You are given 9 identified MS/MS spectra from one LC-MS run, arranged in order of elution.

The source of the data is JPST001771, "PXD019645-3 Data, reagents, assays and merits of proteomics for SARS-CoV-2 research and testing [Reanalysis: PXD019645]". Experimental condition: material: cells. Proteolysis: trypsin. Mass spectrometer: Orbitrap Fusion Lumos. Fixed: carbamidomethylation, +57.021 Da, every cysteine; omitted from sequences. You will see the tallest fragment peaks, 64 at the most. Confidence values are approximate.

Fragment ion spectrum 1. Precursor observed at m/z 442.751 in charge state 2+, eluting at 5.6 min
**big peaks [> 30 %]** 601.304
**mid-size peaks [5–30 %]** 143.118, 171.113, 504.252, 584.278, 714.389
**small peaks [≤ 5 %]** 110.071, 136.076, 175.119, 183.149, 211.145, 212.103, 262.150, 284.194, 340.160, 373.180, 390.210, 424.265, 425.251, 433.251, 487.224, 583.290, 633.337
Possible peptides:
1) GIIPNQSR (0.99)
Peak labels: 143.118 = a2, 171.113 = b2, 175.119 = y1, 183.149 = internal IP-CO, 211.145 = internal IP, 212.103 = internal PN, 262.150 = y2, 284.194 = b3, 340.160 = internal PNQ, 373.180 = y3-NH3, 390.210 = y3, 487.224 = y4-NH3, 504.252 = y4, 583.290 = y5-H2O, 584.278 = y5-NH3, 601.304 = y5, 714.389 = y6

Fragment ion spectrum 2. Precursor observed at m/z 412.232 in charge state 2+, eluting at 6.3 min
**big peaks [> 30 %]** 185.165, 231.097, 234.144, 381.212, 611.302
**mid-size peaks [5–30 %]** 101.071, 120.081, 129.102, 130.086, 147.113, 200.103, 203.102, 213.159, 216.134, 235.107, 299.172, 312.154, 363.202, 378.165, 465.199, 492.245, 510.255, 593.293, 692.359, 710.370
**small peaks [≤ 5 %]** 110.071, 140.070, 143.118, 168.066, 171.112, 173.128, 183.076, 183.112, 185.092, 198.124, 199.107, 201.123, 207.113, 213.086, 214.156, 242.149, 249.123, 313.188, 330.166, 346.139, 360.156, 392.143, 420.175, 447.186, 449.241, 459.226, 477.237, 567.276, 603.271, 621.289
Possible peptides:
1) LVTEFSK (0.99)
Peak labels: 120.081 = F immonium, 129.102 = y1-H2O, 130.086 = y1-NH3, 147.113 = y1, 173.128 = internal VT-CO, 183.112 = internal VT-H2O, 185.165 = a2, 201.123 = internal VT, 203.102 = internal TE-CO, 207.113 = internal FS-CO, 213.086 = internal TE-H2O, 213.159 = b2, 216.134 = y2-H2O, 231.097 = internal TE, 234.144 = y2, 235.107 = internal FS, 312.154 = internal VTE-H2O, 330.166 = internal VTE, 360.156 = internal TEF-H2O, 363.202 = y3-H2O, 378.165 = internal TEF, 381.212 = y3, 465.199 = internal TEFS, 477.237 = internal VTEF, 492.245 = y4-H2O, 510.255 = y4, 593.293 = y5-H2O, 611.302 = y5, 692.359 = y6-H2O, 710.370 = y6

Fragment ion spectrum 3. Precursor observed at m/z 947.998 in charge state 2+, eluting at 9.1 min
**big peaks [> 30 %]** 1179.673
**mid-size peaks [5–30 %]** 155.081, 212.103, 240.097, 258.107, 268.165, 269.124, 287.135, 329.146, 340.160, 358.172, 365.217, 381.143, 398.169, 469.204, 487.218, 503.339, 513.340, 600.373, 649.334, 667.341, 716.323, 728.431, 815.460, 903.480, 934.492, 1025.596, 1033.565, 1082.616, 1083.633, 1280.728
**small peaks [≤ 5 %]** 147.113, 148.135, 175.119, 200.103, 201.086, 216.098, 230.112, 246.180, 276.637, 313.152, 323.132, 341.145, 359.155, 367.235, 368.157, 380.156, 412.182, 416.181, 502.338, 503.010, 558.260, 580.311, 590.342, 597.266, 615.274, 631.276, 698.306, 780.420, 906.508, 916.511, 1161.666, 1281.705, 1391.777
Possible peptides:
1) ASAGAEQTPGPLSQSPGLVK (0.99)
Peak labels: 147.113 = y1, 155.081 = internal PG, 200.103 = internal AGA, 201.086 = internal AE, 212.103 = b3-H2O, 216.098 = internal SQ, 230.112 = b3, 240.097 = internal EQ-H2O, 246.180 = y2, 258.107 = internal EQ, 268.165 = internal GPL, 269.124 = b4-H2O, 287.135 = b4, 313.152 = internal QSP, 329.146 = internal AEQ, 340.160 = b5-H2O, 341.145 = internal EQT-H2O, 358.172 = b5, 359.155 = internal EQT, 365.217 = internal PGPL, 367.235 = internal PGLV, 469.204 = b6-H2O, 487.218 = b6, 513.340 = y5, 580.311 = internal PGPLSQ, 590.342 = y12^2, 597.266 = b7-H2O, 600.373 = y6, 615.274 = b7, 698.306 = b8-H2O, 716.323 = b8, 728.431 = y7, 815.460 = y8, 903.480 = y19-H2O^2, 1025.596 = y10, 1082.616 = y11, 1161.666 = y12-H2O, 1179.673 = y12, 1280.728 = y13

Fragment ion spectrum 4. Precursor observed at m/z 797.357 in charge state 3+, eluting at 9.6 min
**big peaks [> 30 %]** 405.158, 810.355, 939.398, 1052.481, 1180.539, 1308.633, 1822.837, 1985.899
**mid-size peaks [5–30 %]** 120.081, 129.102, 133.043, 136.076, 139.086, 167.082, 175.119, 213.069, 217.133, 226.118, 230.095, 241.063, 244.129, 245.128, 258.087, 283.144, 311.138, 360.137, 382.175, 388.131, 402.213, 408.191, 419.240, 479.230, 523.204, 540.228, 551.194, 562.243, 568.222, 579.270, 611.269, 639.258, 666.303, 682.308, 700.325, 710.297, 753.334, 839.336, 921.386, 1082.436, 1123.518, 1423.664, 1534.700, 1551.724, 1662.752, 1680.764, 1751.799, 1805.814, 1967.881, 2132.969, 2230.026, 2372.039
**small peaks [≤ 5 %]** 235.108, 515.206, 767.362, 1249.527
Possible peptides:
1) CPFYAAEQDKGALEGSSCPFR (0.99)
Peak labels: 120.081 = F immonium, 133.043 = a1, 136.076 = Y immonium, 175.119 = y1, 217.133 = internal PF-CO, 230.095 = a2, 235.108 = internal YA, 244.129 = internal DK, 245.128 = internal PF, 258.087 = b2, 283.144 = internal FY-CO, 311.138 = internal FY, 382.175 = internal FYA, 402.213 = y3-NH3, 405.158 = b3, 408.191 = internal PFY, 419.240 = y3, 479.230 = internal PFYA, 540.228 = a4, 562.243 = y4-NH3, 568.222 = b4, 579.270 = y4, 639.258 = b5, 666.303 = y5, 710.297 = b6, 753.334 = y6, 767.362 = y14-H2O^2, 810.355 = y7, 839.336 = b7, 921.386 = y8-H2O, 939.398 = y8, 1052.481 = y9, 1123.518 = y10, 1180.539 = y11, 1249.527 = b11-H2O, 1308.633 = y12, 1423.664 = y13, 1534.700 = y14-NH3, 1551.724 = y14, 1662.752 = y15-H2O, 1680.764 = y15, 1751.799 = y16, 1805.814 = y17-NH3, 1822.837 = y17, 1967.881 = y18-H2O, 1985.899 = y18, 2132.969 = y19, 2230.026 = y20

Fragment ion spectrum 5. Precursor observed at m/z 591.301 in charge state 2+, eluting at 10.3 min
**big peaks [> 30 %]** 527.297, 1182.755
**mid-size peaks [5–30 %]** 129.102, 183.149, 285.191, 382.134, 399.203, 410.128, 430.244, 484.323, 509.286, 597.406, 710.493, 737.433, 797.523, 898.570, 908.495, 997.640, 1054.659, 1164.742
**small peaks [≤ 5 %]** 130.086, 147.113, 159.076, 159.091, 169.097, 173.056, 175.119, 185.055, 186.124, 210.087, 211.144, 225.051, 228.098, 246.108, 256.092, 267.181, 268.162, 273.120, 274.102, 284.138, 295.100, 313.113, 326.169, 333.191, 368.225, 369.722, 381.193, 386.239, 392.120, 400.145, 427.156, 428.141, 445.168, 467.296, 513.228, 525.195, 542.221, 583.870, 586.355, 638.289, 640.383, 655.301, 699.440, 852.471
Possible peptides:
1) DGTGNPIPPWK (0.99)
Peak labels: 129.102 = y1-H2O, 130.086 = y1-NH3, 147.113 = y1, 159.091 = W immonium, 173.056 = b2, 246.108 = a3, 256.092 = b3-H2O, 273.120 = internal TGN, 274.102 = b3, 313.113 = b4-H2O, 333.191 = y2, 381.193 = internal PPW, 427.156 = b5-H2O, 428.141 = b5-NH3, 430.244 = y3, 445.168 = b5, 509.286 = y4-H2O, 525.195 = b6-NH3, 527.297 = y4, 542.221 = b6, 640.383 = y5, 655.301 = b7, 737.433 = y6, 908.495 = y8

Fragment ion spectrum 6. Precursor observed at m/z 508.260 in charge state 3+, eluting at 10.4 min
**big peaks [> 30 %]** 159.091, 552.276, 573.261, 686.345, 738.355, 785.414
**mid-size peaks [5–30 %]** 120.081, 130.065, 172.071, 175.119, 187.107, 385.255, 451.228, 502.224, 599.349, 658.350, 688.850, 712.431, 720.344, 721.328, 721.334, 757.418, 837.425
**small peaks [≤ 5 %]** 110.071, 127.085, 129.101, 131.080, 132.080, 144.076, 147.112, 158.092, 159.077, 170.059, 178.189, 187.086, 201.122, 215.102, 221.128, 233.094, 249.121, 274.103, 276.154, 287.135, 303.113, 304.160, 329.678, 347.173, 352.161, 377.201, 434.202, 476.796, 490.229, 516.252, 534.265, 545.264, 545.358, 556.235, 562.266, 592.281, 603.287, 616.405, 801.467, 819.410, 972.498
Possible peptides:
1) SREEALVWTFER (0.99)
Peak labels: 120.081 = F immonium, 158.092 = y1-NH3, 159.091 = W immonium, 175.119 = y1, 221.128 = internal TF-CO, 249.121 = internal TF, 287.135 = b5^2, 304.160 = y2, 434.202 = y3-NH3, 451.228 = y3, 502.224 = b4, 534.265 = y4-H2O, 545.264 = a5, 552.276 = y4, 556.235 = b5-NH3, 573.261 = b5, 658.350 = a6, 686.345 = b6, 720.344 = y5-H2O, 721.328 = y5-NH3, 738.355 = y5, 757.418 = a7, 785.414 = b7, 819.410 = y6-H2O, 837.425 = y6

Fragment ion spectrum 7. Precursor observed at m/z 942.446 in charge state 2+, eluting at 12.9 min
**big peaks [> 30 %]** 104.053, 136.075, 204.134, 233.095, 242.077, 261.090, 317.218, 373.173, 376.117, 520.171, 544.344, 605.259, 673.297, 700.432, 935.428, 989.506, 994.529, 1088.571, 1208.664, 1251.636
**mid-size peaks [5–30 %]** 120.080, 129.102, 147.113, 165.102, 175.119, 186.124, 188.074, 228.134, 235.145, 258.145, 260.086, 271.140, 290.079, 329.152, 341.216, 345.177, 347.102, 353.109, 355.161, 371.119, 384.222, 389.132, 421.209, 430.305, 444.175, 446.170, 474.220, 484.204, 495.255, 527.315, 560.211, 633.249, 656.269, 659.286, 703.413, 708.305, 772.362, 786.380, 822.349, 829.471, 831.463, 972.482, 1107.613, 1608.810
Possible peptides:
1) MEDSGIYVCEGVNLIGK (0.99)
Peak labels: 104.053 = M immonium, 129.102 = y1-H2O, 136.075 = Y immonium, 147.113 = y1, 186.124 = y2-H2O, 204.134 = y2, 228.134 = internal NL, 233.095 = a2, 242.077 = internal DSG-H2O, 258.145 = internal SGI, 260.086 = internal DSG, 261.090 = b2, 271.140 = internal GVN, 290.079 = internal CE, 317.218 = y3, 341.216 = internal NLI, 347.102 = internal CEG, 373.173 = internal DSGI, 376.117 = b3, 384.222 = internal GVNL, 389.132 = internal EDSG, 421.209 = internal SGIY, 430.305 = y4, 446.170 = internal VCEG, 495.255 = y9^2, 520.171 = b5, 527.315 = y5-NH3, 544.344 = y5, 605.259 = a6, 633.249 = b6, 700.432 = y7, 829.471 = y8, 972.482 = y9-NH3, 989.506 = y9, 1088.571 = y10, 1251.636 = y11

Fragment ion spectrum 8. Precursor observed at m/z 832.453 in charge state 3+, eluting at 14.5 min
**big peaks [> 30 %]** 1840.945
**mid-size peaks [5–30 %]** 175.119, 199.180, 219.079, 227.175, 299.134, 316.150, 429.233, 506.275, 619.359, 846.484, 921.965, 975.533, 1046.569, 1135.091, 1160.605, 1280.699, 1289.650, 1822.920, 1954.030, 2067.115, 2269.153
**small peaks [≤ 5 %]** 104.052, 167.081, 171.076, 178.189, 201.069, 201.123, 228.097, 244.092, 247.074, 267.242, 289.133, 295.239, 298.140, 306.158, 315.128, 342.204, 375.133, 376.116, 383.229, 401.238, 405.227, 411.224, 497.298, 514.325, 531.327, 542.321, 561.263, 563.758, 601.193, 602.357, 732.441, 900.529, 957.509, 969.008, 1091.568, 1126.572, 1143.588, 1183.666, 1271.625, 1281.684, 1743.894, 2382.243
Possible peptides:
1) ILSDLLPFCRPGPEGQLAATALR (0.99)
Peak labels: 175.119 = y1, 199.180 = a2, 201.123 = internal LS, 227.175 = b2, 298.140 = internal LSD-H2O, 315.128 = internal EGQ, 316.150 = internal LSD, 342.204 = internal DLL, 401.238 = a4, 411.224 = b4-H2O, 429.233 = b4, 506.275 = y10-H2O^2, 514.325 = a5, 531.327 = y5, 542.321 = b5, 561.263 = internal PFCR, 602.357 = y6, 900.529 = y9, 969.008 = y18-NH3^2, 1091.568 = y20^2, 1126.572 = y21-NH3^2, 1135.091 = y21^2, 1183.666 = y12, 1280.699 = y13, 1743.894 = y16, 1822.920 = y17-H2O, 1840.945 = y17, 1954.030 = y18, 2067.115 = y19, 2269.153 = y21, 2382.243 = y22

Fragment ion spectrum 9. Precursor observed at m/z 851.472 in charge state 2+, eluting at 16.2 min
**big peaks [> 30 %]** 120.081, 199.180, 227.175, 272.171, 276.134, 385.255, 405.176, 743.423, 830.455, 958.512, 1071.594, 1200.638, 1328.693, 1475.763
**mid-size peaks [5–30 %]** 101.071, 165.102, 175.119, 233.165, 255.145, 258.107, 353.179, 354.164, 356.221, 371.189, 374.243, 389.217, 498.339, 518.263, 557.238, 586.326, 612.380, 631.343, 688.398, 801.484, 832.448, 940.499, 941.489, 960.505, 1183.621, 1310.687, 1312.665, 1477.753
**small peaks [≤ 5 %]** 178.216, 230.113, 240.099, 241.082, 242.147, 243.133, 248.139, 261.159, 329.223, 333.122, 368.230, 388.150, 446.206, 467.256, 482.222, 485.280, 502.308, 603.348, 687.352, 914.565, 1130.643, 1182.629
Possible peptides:
1) LLFQELQSMNIIPR (0.99)
Peak labels: 101.071 = Q immonium, 120.081 = F immonium, 175.119 = y1, 199.180 = a2, 227.175 = b2, 230.113 = internal QE-CO, 233.165 = internal LF-CO, 240.099 = internal QE-H2O, 242.147 = internal LQ, 243.133 = internal EL, 248.139 = internal FQ-CO, 255.145 = y2-NH3, 258.107 = internal QE, 261.159 = internal LF, 272.171 = y2, 276.134 = internal FQ, 333.122 = internal SMN, 353.179 = internal QEL-H2O, 368.230 = y3-NH3, 371.189 = internal QEL, 374.243 = b3, 385.255 = y3, 389.217 = internal LFQ, 405.176 = internal FQE, 446.206 = internal SMNI, 485.280 = b4-NH3, 498.339 = y4, 518.263 = internal LFQE, 603.348 = a5, 612.380 = y5, 631.343 = b5, 743.423 = y6, 830.455 = y7, 940.499 = y8-H2O, 941.489 = y8-NH3, 958.512 = y8, 1071.594 = y9, 1182.629 = y10-H2O, 1183.621 = y10-NH3, 1200.638 = y10, 1310.687 = y11-H2O, 1328.693 = y11, 1475.763 = y12